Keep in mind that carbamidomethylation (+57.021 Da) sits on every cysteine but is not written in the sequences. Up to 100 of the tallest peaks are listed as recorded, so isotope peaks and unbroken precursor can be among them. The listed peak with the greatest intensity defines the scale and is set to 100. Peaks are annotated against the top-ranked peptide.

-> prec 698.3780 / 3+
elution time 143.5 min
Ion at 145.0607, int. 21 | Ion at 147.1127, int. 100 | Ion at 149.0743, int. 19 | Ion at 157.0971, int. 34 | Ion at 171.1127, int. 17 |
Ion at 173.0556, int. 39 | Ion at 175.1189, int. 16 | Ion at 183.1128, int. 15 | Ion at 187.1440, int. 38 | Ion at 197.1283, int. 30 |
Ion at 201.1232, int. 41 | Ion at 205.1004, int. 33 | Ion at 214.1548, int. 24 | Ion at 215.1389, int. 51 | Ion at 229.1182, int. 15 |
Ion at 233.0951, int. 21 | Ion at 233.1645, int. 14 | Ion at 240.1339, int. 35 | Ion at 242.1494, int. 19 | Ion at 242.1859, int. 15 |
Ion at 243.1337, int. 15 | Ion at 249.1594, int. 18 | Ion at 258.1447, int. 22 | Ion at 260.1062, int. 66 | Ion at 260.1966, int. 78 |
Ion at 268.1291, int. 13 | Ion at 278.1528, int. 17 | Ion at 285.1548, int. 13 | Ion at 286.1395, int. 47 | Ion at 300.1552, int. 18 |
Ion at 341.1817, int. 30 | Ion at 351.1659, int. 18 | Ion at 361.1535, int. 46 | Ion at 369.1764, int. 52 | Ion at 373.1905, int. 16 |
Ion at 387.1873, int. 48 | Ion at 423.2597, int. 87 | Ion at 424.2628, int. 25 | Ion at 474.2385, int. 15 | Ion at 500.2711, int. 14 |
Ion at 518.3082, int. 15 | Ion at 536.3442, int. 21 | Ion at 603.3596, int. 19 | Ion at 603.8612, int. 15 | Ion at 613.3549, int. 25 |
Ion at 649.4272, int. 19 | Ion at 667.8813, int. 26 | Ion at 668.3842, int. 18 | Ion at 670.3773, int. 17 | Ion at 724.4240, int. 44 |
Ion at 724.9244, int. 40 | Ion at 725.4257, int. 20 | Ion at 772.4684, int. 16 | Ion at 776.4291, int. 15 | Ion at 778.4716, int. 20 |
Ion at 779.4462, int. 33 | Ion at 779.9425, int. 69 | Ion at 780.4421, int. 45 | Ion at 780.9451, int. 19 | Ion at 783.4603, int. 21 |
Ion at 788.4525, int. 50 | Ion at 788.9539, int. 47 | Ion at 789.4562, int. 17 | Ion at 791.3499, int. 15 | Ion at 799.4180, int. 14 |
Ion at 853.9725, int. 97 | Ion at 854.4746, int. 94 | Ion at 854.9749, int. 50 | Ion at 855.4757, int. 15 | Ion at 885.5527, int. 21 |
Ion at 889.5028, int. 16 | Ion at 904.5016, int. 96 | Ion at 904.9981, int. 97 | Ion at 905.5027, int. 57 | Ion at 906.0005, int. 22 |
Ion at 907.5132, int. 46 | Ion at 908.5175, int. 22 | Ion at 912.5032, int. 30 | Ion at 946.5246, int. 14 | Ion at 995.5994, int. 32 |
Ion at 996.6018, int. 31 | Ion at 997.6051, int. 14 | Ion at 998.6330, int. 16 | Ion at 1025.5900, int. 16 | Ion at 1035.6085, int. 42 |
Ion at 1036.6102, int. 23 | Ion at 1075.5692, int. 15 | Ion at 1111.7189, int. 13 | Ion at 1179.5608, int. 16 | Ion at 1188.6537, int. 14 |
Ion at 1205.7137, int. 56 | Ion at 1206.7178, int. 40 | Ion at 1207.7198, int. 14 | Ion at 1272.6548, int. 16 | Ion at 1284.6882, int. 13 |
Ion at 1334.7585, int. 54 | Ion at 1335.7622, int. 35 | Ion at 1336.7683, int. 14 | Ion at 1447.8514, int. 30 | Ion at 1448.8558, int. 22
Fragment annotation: 145.0607 a2, 147.1127 y1, 171.1127 internal GL, 173.0556 b2, 187.1440 internal LT-CO, 197.1283 internal LT-H2O, 201.1232 internal DL-CO, 205.1004 internal TM-CO, 214.1548 internal QI-CO, 215.1389 internal LT, 229.1182 internal DL, 233.0951 internal TM, 242.1494 internal QI, 242.1859 y2-H2O, 243.1337 internal IE, 258.1447 a3, 260.1062 internal MQ, 260.1966 y2, 268.1291 b3-H2O, 286.1395 b3, 300.1552 internal IEG, 361.1535 internal TMQ, 369.1764 b4-H2O, 373.1905 internal MQI, 387.1873 b4, 423.2597 y3, 424.2628 y3 M+1, 474.2385 internal LTMQ, 500.2711 internal LKEE, 518.3082 y8²⁺, 536.3442 y4, 603.3596 y10²⁺, 603.8612 y10²⁺ M+1, 649.4272 y5, 667.8813 y11²⁺, 668.3842 y11²⁺ M+1, 724.4240 y12²⁺, 724.9244 y12²⁺ M+1, 725.4257 y12²⁺ M+2, 778.4716 y6, 779.4462 y13-H2O²⁺, 779.9425 y13-NH3²⁺, 780.4421 y13-NH3²⁺ M+1, 780.9451 y13-NH3²⁺ M+2, 788.4525 y13²⁺, 788.9539 y13²⁺ M+1, 789.4562 y13²⁺ M+2, 853.9725 y14²⁺, 854.4746 y14²⁺ M+1, 854.9749 y14²⁺ M+2, 855.4757 y14²⁺ M+3, 889.5028 y7-H2O, 904.5016 y15²⁺, 904.9981 y15²⁺ M+1, 905.5027 y15²⁺ M+2, 906.0005 y15²⁺ M+3, 907.5132 y7, 908.5175 y7 M+1, 1035.6085 y8, 1036.6102 y8 M+1, 1205.7137 y10, 1206.7178 y10 M+1, 1207.7198 y10 M+2, 1334.7585 y11, 1335.7622 y11 M+1, 1336.7683 y11 M+2, 1447.8514 y12, 1448.8558 y12 M+1
Call: GDLTMQIEGLKEELIYLK
Confidence: very strong
Modifications: none
Chemical formula: C94H157N21O30S
Theoretical neutral mass: 2092.1126 Da
Backbone bonds with an ion: 15 of 17
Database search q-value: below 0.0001
Source protein: Keratin, type I cytoskeletal 13-like (LOC115575999, A0A671WD09)
Organism: Sparus aurata
Precursor neutral mass: 2092.112 Da

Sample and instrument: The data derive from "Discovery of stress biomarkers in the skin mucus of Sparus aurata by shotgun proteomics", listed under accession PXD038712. Sample source (organism): Sparus aurata. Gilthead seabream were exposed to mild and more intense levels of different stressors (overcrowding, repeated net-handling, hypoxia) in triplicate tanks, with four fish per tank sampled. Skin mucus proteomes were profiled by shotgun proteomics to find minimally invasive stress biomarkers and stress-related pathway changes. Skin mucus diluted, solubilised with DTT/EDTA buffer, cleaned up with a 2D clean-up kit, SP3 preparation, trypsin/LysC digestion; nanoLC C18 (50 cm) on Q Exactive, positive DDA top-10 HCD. Sample conditions: material: skin mucus; treatment: hypoxia. Proteolysis was carried out with trypsin. Instrument of acquisition: Q Exactive.